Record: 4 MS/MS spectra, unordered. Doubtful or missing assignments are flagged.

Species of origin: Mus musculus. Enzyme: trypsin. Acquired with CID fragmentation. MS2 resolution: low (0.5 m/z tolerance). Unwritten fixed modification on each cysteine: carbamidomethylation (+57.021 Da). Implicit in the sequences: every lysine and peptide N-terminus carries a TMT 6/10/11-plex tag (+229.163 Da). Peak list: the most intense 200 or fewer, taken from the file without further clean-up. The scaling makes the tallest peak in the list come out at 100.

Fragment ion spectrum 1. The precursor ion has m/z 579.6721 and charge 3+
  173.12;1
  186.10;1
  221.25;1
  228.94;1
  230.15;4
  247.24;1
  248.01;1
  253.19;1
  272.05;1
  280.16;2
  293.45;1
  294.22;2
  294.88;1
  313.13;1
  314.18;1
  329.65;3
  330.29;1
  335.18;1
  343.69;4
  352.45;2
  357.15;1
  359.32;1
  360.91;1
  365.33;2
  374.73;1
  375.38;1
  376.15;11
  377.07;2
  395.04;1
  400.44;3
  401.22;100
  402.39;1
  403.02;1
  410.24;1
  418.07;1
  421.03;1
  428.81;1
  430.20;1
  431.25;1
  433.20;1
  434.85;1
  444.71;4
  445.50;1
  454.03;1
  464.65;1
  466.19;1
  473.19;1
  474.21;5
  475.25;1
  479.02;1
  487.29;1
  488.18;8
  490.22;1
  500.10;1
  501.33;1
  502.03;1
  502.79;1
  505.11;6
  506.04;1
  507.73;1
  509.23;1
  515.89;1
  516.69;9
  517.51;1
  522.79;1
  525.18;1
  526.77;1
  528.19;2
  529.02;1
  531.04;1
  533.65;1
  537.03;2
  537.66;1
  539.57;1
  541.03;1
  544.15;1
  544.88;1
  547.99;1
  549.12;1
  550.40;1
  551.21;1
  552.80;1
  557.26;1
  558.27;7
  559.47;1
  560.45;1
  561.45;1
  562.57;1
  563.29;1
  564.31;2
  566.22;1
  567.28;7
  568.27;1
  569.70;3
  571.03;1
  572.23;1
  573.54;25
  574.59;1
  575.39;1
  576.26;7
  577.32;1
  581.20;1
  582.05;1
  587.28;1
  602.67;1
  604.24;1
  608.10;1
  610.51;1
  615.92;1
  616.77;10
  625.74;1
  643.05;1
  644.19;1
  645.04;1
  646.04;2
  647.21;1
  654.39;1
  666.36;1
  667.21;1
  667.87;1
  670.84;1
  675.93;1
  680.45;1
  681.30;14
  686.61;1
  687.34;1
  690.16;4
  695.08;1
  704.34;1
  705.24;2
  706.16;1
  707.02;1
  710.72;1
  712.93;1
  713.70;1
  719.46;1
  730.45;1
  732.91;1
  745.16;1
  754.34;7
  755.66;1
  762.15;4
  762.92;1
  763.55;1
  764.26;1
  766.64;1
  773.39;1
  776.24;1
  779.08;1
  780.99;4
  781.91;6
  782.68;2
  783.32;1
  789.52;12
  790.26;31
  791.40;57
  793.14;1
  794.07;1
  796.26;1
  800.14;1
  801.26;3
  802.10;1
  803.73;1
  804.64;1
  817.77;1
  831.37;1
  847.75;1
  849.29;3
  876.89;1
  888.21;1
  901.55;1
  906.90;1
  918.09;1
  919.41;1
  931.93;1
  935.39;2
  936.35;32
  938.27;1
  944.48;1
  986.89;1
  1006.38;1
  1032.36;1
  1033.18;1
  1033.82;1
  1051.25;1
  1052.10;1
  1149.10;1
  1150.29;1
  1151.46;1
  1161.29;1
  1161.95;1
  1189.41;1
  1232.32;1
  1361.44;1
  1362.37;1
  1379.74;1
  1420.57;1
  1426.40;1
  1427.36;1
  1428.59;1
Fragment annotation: 294.22: b1++, 343.69: b2++, 376.15: y1, 377.07: y1 isotope, 401.22: b3++, 444.71: b4++, 488.18: b5++ or y2-NH3, 505.11: y2, 506.04: y2 isotope, 516.69: b6++, 558.27: y3-H2O, 559.47: y3-H2O isotope, 573.54: p-H2O+++, 576.26: y3, 577.32: y3 isotope, 616.77: b8++, 681.30: b9++, 849.29: y6, 936.35: y7
Assignment: KVDSSGEAEK (confidence 99%)
Chemical formula: C66[13C]12H132N15[15N]3O25
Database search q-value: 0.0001
From protein: HECT-type E3 ubiquitin transferase (Herc1, E9PZP8)
Order not fixed by the main ion series: S5-G6

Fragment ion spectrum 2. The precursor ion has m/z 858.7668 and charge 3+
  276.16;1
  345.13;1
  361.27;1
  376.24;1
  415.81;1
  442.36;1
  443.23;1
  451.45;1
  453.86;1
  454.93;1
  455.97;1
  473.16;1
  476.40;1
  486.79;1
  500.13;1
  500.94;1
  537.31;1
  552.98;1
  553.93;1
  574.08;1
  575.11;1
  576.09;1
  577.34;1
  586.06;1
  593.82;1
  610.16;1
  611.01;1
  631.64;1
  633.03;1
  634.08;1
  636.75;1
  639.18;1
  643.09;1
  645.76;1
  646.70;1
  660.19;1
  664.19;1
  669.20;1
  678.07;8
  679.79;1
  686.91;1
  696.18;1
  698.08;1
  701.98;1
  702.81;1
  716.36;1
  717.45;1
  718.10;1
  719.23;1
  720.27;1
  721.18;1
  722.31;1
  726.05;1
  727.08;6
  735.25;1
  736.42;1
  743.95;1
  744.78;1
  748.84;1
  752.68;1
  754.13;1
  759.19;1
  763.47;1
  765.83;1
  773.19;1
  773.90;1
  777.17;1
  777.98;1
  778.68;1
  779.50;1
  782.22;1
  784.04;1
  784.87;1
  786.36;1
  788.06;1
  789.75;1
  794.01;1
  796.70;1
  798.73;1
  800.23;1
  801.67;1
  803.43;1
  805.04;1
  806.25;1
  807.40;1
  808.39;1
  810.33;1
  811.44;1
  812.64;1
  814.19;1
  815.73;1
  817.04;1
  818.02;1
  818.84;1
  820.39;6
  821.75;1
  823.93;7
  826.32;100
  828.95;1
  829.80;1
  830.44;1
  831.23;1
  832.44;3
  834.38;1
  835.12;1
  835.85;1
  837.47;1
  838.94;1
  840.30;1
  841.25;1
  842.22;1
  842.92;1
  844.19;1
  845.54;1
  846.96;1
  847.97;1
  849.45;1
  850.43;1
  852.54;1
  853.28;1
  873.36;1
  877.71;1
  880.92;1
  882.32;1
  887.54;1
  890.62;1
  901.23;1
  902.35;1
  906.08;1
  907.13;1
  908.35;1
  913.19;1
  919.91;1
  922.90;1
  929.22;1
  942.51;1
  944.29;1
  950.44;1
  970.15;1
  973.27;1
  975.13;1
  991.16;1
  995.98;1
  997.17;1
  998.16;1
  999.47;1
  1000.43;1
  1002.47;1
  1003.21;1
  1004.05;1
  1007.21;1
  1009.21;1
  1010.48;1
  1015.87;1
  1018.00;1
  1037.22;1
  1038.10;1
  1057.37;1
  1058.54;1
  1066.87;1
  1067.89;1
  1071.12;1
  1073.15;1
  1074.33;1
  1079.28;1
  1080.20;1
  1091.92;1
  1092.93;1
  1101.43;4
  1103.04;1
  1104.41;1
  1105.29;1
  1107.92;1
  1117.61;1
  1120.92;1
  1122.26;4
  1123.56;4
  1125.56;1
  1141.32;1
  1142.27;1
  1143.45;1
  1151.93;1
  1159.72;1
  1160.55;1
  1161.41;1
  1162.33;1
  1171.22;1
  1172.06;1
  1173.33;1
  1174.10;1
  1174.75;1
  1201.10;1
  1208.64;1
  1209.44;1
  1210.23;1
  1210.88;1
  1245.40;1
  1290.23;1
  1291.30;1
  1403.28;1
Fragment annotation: 678.07: y11-H3PO4++, 727.08: y11++, 823.93: b14++, 826.32: p-H3PO4+++, 1101.43: b17-H3PO4++
Assignment: MSESLETDPAITAAKQS[Phospho]TR (confidence 30%); alternatively MSESLETDPAITAAKQST[Phospho]R (confidence 15%); alternatively MSESLETDPAIT[Phospho]AAKQSTR (confidence 10%)
The doubt is over which residue is modified.

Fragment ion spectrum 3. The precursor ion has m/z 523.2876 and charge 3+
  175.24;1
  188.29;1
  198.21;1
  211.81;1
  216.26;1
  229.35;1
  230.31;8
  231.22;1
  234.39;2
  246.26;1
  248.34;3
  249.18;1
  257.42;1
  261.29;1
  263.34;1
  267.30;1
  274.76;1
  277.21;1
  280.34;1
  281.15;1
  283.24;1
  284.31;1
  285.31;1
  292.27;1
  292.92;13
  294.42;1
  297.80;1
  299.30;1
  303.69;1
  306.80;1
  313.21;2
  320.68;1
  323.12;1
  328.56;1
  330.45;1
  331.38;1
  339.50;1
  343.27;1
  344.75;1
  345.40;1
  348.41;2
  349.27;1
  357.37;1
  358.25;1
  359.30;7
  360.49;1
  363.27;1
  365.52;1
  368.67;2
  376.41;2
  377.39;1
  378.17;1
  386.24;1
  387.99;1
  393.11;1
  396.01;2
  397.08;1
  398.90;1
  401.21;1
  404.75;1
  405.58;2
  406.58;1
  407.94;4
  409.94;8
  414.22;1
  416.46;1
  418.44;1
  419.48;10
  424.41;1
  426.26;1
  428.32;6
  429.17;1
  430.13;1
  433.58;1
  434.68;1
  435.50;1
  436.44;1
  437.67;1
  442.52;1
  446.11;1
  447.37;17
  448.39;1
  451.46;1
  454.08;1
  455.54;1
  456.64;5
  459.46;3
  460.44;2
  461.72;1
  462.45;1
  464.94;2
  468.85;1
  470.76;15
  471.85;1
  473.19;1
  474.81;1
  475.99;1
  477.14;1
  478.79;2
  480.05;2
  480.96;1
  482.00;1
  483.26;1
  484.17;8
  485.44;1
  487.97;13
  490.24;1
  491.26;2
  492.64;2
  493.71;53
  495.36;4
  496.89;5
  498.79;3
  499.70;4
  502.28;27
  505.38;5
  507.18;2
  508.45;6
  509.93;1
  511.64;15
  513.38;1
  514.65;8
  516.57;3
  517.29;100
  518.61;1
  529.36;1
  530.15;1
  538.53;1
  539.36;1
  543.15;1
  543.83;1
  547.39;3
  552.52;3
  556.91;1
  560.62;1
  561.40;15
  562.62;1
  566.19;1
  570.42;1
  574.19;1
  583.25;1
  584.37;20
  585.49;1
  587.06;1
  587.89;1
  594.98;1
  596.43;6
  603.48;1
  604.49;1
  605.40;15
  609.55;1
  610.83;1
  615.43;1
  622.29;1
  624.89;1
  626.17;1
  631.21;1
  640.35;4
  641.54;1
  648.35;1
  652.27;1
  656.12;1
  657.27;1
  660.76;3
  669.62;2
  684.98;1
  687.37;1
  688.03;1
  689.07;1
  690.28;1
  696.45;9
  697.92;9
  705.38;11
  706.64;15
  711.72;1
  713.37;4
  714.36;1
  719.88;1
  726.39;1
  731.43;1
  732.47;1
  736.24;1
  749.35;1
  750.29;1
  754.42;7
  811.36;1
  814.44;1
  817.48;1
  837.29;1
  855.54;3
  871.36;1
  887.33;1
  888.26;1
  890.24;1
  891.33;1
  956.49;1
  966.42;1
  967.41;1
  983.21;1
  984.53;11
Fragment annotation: 292.92: y3++, 359.30: b1, 360.49: b1 isotope, 407.94: y5++, 419.48: b6-H2O++, 447.37: y2, 448.39: y2 isotope, 464.94: y6++, 493.71: b9+++, 508.45: y7++, 517.29: p-H2O+++, 561.40: b8++, 584.37: y3, 585.49: y3 isotope, 596.43: y9-H2O++, 605.40: y9++, 640.35: b4, 641.54: b4 isotope, 696.45: y4-NH3, 713.37: y4, 714.36: y4 isotope, 754.42: b5, 855.54: b6, 984.53: b7
Assignment: EPPSNTEHKA (confidence 99%)
Chemical formula: C62[13C]8H112N16[15N]2O22
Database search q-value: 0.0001
From protein: ABC-type oligopeptide transporter ABCB9 (Abcb9, Q9JJ59)
Order not fixed by the main ion series: none

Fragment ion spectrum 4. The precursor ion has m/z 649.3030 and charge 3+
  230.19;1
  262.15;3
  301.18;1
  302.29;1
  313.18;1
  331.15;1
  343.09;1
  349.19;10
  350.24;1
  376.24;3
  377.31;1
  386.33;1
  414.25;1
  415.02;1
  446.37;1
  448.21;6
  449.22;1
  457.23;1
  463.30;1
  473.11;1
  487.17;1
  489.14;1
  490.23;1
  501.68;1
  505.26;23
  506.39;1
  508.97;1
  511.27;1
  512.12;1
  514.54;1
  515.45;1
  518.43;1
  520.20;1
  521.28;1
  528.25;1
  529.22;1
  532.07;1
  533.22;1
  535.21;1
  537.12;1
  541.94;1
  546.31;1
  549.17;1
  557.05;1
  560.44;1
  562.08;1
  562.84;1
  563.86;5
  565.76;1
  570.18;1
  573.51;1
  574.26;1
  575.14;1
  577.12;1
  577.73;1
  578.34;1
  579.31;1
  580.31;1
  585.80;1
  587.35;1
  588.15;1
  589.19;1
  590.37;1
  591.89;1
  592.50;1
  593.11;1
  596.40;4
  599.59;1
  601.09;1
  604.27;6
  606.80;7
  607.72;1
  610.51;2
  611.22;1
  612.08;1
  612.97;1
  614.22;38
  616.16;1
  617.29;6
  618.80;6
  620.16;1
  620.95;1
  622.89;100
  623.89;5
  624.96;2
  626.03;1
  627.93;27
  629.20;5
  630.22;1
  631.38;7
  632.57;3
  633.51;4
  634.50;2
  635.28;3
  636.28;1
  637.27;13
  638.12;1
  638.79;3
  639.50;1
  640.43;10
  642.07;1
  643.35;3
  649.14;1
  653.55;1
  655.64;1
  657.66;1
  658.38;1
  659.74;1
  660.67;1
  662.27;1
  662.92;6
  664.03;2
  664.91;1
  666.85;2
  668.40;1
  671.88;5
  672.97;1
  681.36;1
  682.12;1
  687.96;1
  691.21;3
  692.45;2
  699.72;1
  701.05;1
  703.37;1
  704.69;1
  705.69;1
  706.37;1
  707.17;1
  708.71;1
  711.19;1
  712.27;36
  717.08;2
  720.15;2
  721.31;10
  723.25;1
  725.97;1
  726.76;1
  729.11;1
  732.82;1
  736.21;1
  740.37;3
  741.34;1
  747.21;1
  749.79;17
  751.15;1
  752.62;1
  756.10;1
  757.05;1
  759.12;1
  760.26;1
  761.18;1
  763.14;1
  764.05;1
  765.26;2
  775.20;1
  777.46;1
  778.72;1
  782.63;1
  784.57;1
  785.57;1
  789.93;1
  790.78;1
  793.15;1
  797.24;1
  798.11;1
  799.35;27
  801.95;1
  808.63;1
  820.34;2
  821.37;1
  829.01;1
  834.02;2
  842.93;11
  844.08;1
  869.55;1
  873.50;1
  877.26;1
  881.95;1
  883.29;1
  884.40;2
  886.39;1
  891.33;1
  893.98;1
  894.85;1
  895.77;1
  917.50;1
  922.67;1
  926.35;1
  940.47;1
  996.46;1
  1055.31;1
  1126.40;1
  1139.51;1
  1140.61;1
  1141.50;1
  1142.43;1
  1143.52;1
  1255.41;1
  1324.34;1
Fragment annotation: 262.15: y2, 349.19: y3, 350.24: y3 isotope, 448.21: y4, 449.22: y4 isotope, 505.26: y5, 506.39: y5 isotope, 563.86: b8++, 604.27: y6, 622.89: b10-H3PO4++, 627.93: b9++, 643.35: p-H2O+++, 662.92: b10-H2O++, 671.88: b10++, 691.21: y7, 712.27: b11-H2O++, 721.31: b11++, 749.79: b12++, 799.35: b13++ or y15-H2O++, 842.93: b14++
Assignment: TLS[Phospho]GEEEAESVGVSSR (confidence 50%); alternatively T[Phospho]LSGEEEAESVGVSSR (confidence 40%)
The doubt is over which residue is modified.
From protein: BLOC-1-related complex subunit 6 (Borcs6, Q9D6W8)